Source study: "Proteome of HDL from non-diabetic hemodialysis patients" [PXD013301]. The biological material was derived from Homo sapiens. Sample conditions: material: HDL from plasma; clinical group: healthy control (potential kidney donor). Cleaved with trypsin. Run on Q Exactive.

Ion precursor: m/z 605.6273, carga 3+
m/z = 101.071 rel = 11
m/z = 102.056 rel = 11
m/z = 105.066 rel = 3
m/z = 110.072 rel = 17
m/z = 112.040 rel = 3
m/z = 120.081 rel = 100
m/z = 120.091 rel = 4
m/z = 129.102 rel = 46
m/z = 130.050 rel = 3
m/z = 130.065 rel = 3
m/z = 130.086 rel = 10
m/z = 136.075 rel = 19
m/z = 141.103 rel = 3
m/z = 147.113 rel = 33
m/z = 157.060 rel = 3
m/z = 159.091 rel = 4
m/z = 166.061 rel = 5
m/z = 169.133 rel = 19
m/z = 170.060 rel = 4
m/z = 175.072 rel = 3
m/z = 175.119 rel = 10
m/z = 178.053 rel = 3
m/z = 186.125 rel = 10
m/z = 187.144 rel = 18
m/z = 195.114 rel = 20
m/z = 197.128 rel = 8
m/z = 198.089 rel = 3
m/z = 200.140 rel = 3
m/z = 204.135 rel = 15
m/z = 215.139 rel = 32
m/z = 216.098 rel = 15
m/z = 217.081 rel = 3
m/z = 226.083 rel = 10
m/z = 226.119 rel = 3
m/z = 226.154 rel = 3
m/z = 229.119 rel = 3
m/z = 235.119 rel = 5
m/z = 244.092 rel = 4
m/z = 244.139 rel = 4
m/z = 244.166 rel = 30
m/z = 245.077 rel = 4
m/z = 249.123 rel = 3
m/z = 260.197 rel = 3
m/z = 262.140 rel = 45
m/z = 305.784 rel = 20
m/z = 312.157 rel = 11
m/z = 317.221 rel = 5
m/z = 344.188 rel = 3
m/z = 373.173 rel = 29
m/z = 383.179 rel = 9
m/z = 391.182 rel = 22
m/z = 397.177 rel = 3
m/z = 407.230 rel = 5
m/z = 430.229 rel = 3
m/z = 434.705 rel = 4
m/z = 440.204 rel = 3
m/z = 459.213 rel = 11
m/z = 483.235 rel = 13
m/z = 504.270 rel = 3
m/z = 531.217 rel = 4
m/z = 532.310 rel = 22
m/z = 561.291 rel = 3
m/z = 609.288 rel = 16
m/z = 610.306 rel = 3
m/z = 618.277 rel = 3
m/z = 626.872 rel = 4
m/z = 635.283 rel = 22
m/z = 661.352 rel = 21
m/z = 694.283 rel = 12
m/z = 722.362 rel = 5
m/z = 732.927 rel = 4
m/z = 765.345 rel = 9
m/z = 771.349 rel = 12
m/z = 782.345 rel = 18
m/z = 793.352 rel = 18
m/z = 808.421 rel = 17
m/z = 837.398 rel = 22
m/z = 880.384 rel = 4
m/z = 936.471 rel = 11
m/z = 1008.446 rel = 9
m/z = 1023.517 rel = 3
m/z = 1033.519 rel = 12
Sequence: (cam)-KM(ox)TSNFPVDLSDYPK, probability 0.60 or K(cam)M(ox)TSNFPVDLSDYPK, probability 0.25
The fragments leave the site open.
Protein match: Apolipoprotein B-100 (APOB, P04114) | Species: Homo sapiens | Observed mass: 1813.860 Da
Peak identities under the best match:
| m/z | ion |
|---|---|
| 147.113 | y1 |
| 244.166 | y2 |
| 407.230 | y3 |
| 609.288 | y5 |
| 722.362 | y6 |
| 837.398 | y7 |
| 936.471 | y8 |
| 1033.519 | y9 |
| 186.125 | b1 |
| 635.283 | b5 |
| 782.345 | b6 |
| 440.204 | b7++ |
| 129.102 | y1-H2O |
| 130.086 | y1-NH3 |
| 226.154 | y2-H2O |
| 312.157 | internal PVD |
| 120.081 | imm(F) |
| 136.075 | imm(Y) |